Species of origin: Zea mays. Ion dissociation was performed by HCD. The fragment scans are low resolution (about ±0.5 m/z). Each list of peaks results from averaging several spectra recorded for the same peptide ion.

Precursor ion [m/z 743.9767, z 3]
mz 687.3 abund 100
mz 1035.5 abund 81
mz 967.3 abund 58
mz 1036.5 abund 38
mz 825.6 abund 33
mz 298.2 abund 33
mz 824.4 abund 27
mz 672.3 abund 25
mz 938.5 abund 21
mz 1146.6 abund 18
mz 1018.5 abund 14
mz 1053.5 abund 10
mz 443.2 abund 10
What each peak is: y18^2+ (967.3) | b3 (298.2) | y7-98 (687.3) | y8-98 (824.4) | y9-18 (1018.5) | y10-98 (1035.5) | y15-98^2+ (825.6) | y19-18^3+ or y19-17^3+ (672.3) | y17^2+ or y9-98 (938.5)
Suggested sequence: TPVGGAQENDQPNHGS(+79.97)DAEAR
How sure: 0.85
Other possibilities: other (0.15)
Formula: C85H133N30O39P
Intensity explained: 84%
Bonds covered: 1 of 20
Stretches of unproven order: T1-V3, G4-R21